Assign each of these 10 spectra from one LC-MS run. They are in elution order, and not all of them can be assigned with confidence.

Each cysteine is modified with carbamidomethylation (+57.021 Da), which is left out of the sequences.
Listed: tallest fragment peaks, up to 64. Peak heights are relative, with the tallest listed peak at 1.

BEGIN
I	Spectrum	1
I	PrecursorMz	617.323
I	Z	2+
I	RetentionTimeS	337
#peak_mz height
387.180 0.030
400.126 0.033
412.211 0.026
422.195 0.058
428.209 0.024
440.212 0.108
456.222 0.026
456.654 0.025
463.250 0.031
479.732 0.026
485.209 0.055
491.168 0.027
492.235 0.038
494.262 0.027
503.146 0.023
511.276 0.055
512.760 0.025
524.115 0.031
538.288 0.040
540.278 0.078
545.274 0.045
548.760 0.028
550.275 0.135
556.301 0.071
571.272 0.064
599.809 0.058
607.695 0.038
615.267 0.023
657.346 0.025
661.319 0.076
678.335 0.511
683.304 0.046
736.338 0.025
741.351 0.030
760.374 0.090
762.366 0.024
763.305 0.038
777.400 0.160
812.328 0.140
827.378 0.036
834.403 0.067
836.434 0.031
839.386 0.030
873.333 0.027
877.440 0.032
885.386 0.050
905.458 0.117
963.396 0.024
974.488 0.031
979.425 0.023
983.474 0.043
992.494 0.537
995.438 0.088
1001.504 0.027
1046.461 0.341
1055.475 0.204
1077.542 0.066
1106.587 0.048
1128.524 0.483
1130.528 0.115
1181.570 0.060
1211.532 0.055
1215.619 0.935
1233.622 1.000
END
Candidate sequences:
1. QLSQVQSQTSK, probability 99%
Assigned peaks: 463.25 y4, 550.28 y5, 678.34 y6, 777.40 y7, 905.46 y8, 992.49 y9, 556.30 b5, 760.37 y7-NH3, 974.49 y9-H2O, 440.21 b4-NH3, 538.29 b5-H2O, 983.47 b9-NH3, 1233.62 precursor

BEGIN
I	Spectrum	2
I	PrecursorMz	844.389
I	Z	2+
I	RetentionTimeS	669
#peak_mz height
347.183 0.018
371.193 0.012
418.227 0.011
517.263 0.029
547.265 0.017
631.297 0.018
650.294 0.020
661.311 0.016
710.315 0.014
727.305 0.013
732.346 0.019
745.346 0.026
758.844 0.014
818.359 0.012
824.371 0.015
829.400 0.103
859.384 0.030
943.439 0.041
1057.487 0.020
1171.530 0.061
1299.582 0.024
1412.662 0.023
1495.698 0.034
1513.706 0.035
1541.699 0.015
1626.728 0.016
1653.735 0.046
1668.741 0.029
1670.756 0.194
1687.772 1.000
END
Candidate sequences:
1. SSTLQNNNPANEAEAK, probability 99%
Assigned peaks: 347.18 y3, 418.23 y4, 547.27 y5, 661.31 y6, 732.35 y7, 829.40 y8, 943.44 y9, 1057.49 y10, 1171.53 y11, 1299.58 y12, 650.29 y12++, 1412.66 y13, 1513.71 y14, 517.26 b5, 631.30 b6, 745.35 b7, 859.38 b8, 1495.70 y14-H2O, 371.19 b4-H2O, 1687.77 precursor

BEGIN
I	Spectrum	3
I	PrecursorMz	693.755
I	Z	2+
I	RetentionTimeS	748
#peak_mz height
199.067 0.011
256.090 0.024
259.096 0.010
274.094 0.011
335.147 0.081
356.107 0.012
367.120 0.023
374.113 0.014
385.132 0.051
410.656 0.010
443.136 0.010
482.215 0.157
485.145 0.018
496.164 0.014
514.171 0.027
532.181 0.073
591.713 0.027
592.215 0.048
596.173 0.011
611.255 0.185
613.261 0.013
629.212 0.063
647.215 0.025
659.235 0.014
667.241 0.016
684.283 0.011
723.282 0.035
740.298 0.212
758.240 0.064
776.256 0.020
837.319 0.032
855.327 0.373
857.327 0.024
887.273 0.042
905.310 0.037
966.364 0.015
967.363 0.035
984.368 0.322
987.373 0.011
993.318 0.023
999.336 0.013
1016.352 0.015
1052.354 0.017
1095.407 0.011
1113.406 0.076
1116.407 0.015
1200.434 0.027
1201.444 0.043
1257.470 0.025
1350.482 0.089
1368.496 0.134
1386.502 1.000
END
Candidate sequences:
1. EGSEEDEEFCR, probability 99%
Assigned peaks: 335.15 y2, 482.22 y3, 611.26 y4, 740.30 y5, 855.33 y6, 984.37 y7, 1113.41 y8, 1200.43 y9, 1257.47 y10, 532.18 b5, 647.22 b6, 776.26 b7, 905.31 b8, 1052.35 b9, 723.28 y5-NH3, 837.32 y6-H2O, 966.36 y7-H2O, 1095.41 y8-H2O, 591.71 y9-H2O++, 592.22 y9-NH3++, 256.09 b3-H2O, 385.13 b4-H2O, 514.17 b5-H2O, 629.21 b6-H2O, 758.24 b7-H2O, 887.27 b8-H2O, 1386.50 precursor

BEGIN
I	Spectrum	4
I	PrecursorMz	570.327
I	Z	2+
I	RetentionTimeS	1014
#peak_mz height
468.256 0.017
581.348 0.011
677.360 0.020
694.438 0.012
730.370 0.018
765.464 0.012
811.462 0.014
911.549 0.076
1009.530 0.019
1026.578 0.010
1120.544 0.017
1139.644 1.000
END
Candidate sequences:
1. LDEALIRPGR, probability 90%
Assigned peaks: 911.55 y8, 1026.58 y9, 811.46 b7, 581.35 y5-NH3, 694.44 y6-NH3, 765.46 y7-NH3, 1009.53 y9-NH3

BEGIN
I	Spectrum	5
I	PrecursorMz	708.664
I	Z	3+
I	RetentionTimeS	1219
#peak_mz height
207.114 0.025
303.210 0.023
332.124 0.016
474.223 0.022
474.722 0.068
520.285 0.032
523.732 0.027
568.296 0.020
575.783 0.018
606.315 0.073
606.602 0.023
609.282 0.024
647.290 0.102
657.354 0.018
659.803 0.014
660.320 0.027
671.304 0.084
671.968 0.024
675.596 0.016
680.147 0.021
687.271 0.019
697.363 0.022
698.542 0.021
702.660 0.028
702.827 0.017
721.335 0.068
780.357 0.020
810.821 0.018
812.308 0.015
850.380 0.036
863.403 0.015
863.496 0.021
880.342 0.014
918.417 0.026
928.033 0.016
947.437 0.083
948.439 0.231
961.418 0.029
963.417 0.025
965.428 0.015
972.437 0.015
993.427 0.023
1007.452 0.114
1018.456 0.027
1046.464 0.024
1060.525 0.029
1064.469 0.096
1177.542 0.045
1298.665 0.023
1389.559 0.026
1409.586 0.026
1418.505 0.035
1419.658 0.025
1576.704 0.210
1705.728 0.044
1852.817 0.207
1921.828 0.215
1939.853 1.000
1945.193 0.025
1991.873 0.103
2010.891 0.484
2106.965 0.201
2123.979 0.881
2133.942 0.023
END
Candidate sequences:
1. IASFEYDHTLPEDSTDKR, probability 99%
Assigned peaks: 303.21 y2, 606.32 y5, 721.34 y6, 850.38 y7, 947.44 y8, 474.22 y8++, 1060.53 y9, 1576.70 y13, 1705.73 y14, 1852.82 y15, 1939.85 y16, 647.29 y16+++, 2010.89 y17, 963.42 b8, 1064.47 b9, 1177.54 b10, 780.36 y13-NH3++, 918.42 y15-NH3++, 1921.83 y16-H2O, 961.42 y16-H2O++, 1046.46 b9-H2O, 523.73 b9-H2O++, 702.66 precursor-H2O+++, 2123.98 precursor

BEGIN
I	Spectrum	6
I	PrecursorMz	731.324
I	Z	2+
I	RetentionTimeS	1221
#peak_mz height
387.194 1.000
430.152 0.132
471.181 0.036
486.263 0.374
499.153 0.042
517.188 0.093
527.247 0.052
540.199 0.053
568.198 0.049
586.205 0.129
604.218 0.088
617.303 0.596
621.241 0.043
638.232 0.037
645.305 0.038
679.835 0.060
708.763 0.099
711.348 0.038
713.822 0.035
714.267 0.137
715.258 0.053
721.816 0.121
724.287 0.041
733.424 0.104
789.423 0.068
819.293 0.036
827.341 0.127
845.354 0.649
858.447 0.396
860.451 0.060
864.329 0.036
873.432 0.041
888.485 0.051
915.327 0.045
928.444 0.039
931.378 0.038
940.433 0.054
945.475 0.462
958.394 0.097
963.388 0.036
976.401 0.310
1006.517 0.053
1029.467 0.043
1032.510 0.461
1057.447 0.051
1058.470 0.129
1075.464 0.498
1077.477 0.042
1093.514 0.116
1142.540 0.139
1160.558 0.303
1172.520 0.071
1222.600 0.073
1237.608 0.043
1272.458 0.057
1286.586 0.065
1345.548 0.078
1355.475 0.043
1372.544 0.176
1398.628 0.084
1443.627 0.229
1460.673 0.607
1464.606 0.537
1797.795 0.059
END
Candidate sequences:
1. DGEQSSQIMVPDR, probability 99%
Assigned peaks: 387.19 y3, 486.26 y4, 617.30 y5, 858.45 y7, 945.48 y8, 1032.51 y9, 1160.56 y10, 645.31 y11++, 430.15 b4, 517.19 b5, 604.22 b6, 845.35 b8, 976.40 b9, 1075.46 b10, 1172.52 b11, 928.44 y8-NH3, 1142.54 y10-H2O, 586.21 b6-H2O, 714.27 b7-H2O, 715.26 b7-NH3, 827.34 b8-H2O, 958.39 b9-H2O, 1057.45 b10-H2O

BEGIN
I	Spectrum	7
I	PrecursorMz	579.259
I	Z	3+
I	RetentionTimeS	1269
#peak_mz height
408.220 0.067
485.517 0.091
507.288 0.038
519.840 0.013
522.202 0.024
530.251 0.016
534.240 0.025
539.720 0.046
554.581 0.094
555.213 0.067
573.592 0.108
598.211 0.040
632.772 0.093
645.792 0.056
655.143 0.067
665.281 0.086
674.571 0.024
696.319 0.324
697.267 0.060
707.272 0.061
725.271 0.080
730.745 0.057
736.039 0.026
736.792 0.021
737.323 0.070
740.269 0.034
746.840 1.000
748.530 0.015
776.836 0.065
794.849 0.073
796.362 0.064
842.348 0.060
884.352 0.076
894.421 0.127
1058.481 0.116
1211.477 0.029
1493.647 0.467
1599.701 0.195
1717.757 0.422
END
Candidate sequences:
1. GWTTCHVGADGSVFNK, probability 90%
Assigned peaks: 408.22 y3, 507.29 y4, 894.42 y9, 645.79 y12++, 696.32 y13++, 746.84 y14++, 842.35 b7, 725.27 b6-H2O, 1211.48 b12-H2O, 573.59 precursor-NH3+++

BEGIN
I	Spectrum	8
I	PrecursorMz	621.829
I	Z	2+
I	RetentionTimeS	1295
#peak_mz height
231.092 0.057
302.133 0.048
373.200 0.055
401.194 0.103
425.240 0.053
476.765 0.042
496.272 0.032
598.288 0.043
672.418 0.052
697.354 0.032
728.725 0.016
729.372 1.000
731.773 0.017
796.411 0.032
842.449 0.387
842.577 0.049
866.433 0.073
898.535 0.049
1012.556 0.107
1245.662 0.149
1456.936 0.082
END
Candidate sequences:
1. TEAVLPEDVAAK, probability 90%
Assigned peaks: 729.37 y7, 842.45 y8, 1012.56 y10, 302.13 b3, 496.27 b5-H2O

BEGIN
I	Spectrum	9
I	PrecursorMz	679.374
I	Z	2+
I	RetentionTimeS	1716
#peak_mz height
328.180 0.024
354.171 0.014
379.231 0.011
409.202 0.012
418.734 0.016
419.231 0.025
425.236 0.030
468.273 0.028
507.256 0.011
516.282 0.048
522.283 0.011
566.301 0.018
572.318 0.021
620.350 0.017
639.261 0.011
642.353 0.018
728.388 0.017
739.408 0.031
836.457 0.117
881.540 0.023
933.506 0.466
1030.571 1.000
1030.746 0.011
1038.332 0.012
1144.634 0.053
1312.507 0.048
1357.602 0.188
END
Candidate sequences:
1. VDLPPPPPLEQR, probability 90%
Assigned peaks: 642.35 y5, 739.41 y6, 836.46 y7, 418.73 y7++, 933.51 y8, 1030.57 y9, 572.32 y10++, 328.18 b3, 425.24 b4, 522.28 b5

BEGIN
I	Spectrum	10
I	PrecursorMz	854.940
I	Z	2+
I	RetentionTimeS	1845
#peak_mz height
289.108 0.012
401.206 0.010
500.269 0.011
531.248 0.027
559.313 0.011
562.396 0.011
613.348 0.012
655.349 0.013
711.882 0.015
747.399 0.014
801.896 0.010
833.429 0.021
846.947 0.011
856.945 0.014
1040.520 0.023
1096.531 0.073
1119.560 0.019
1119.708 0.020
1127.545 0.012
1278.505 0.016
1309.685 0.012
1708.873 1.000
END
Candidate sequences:
1. TDALLVGHDIDEAIAR, probability 60%
2. something else, probability 40%
Assigned peaks: 559.31 y5, 1096.53 y10, 401.21 b4, 613.35 b6

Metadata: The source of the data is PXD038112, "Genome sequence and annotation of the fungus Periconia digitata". The biological source of the sample is Periconia digitata. Mycelium ground in liquid nitrogen, sequential Tris/NaCl/urea/guanidine extraction, reduction, alkylation, trypsin digestion, C18 cleanup; nanoUHPLC timsTOF Pro PASEF DDA, Aurora C18 column, 57 min gradient. Sample conditions: strain: Y3 (CNCM I-4278); material: mycelium. Cleaved with trypsin. The instrument was timsTOF Pro.